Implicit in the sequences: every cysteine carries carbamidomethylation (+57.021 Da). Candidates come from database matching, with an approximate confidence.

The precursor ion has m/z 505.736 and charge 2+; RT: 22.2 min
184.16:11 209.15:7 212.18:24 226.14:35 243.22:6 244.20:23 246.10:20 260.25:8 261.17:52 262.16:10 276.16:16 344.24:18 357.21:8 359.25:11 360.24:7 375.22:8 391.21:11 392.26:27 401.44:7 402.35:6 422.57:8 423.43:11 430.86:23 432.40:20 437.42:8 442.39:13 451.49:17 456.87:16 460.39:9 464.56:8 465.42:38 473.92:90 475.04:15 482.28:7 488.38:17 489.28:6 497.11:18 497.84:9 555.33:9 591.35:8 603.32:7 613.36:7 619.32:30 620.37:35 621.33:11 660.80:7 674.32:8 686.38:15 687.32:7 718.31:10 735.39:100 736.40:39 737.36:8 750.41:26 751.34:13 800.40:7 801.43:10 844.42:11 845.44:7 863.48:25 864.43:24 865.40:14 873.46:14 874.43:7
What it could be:
1. M(+15.99)KDDLMNK (99%)
PTMs: oxidation on M1
Theoretical neutral mass: 1009.4573 Da
Cleavages seen: 5 of 7
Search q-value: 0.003
Order not fixed by the main ion series: D4-L5, N7-K8
Assigned peaks:
m/z 243.22: y2-H2O
m/z 244.20: y2-NH3
m/z 261.17: y2
m/z 276.16: b2
m/z 375.22: y3-NH3
m/z 391.21: b3
m/z 392.26: y3
m/z 432.40: y7++
m/z 591.35: a5
m/z 603.32: y5-NH3
m/z 619.32: b5
m/z 620.37: y5
m/z 621.33: y5 iso1
m/z 718.31: y6-NH3
m/z 735.39: y6
m/z 736.40: y6 iso1
m/z 750.41: b6
m/z 751.34: b6 iso1
m/z 863.48: y7

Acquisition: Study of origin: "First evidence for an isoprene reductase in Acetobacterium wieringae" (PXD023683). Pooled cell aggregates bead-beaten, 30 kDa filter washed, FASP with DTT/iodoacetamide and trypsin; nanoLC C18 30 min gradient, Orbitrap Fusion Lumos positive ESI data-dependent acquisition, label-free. Sample details: organism: enrichment culture (Acetobacterium wieringae and Comamonas sp.); material: cells; medium: H2/bicarbonate minimal medium; treatment: isoprene; time: 10 days. Proteins were digested with trypsin. The peptide ions were fragmented by HCD; the mass spectrometer was Orbitrap Fusion Lumos. The fragment scans are low resolution (about ±0.5 m/z).